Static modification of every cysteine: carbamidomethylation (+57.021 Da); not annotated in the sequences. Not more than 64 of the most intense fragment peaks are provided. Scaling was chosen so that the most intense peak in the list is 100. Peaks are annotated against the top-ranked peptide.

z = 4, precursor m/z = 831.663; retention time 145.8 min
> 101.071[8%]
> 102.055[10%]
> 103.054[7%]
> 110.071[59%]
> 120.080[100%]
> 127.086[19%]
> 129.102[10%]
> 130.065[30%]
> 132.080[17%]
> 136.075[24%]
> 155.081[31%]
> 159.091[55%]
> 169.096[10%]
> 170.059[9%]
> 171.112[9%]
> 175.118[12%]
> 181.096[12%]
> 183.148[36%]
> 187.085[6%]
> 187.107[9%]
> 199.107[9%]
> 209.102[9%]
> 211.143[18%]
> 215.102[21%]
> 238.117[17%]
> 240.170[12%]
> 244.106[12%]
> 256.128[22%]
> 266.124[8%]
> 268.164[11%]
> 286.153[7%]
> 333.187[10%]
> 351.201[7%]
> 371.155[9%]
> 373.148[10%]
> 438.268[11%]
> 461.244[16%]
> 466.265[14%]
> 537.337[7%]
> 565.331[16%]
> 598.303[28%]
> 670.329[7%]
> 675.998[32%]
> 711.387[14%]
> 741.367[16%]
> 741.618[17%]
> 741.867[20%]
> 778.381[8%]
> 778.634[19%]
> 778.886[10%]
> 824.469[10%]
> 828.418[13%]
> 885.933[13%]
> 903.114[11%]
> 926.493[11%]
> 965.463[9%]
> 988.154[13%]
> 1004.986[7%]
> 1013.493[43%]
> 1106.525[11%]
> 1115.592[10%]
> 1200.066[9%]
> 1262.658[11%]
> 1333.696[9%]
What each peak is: 175.12 -> y1; 333.19 -> y3; 461.24 -> y4; 598.30 -> y5; 711.39 -> y6; 824.47 -> y7; 1115.59 -> y9; 1262.66 -> y10; 1333.70 -> y11; 828.42 -> y14²⁺; 885.93 -> y15²⁺; 1013.49 -> y18²⁺; 676.00 -> y18³⁺; 1106.53 -> y20²⁺; 903.11 -> y24³⁺; 988.15 -> y27³⁺; 741.37 -> y27⁴⁺; 215.10 -> b2; 926.49 -> b9; 1004.99 -> y18-NH3²⁺; 187.11 -> a2; 127.09 -> int. GP-CO; 155.08 -> int. GP; 171.11 -> int. PT-CO; 181.10 -> int. PT-H2O; 183.15 -> int. PI-CO; 199.11 -> int. PT; 209.10 -> int. HA; 211.14 -> int. PI; 238.12 -> int. PTG-H2O; 244.11 -> int. WG; 256.13 -> int. PTG; 266.12 -> int. QH; 268.16 -> int. GPI; 286.15 -> int. VW; 371.16 -> int. PGTN[+0.9840]; 373.15 -> int. WGE; 466.27 -> int. PTGPI; 565.33 -> int. PTGPIV; 101.07 -> Q immonium; 102.06 -> E immonium; 110.07 -> H immonium; 120.08 -> F immonium; 136.08 -> Y immonium; 159.09 -> W immonium; 741.62 -> y27⁴⁺+i; 741.87 -> y27⁴⁺+2i
Call: VDFPTGPIVWGEPGTN[+0.9840]GQHAFYQLLHQGTR
How sure: 0.98
Modified residues: deamidation on N16
Elemental formula: C152H219N41O44
Explained intensity: 82%
Bond coverage: 17 of 29
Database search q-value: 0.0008
Taxon: Brugia malayi

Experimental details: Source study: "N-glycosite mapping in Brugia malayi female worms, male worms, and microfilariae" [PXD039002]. Organism(s): Brugia malayi. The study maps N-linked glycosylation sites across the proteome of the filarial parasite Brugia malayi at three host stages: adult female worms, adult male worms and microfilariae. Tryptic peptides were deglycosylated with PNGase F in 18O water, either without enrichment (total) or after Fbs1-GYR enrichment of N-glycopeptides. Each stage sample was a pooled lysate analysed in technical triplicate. The sample: material: microfilariae; time: microfilariae; treatment: PNGase F deglycosylation in 18O water; extract: total tryptic peptides (no enrichment). Cleaved with trypsin. The spectra come from Q Exactive, and fragmentation was by HCD.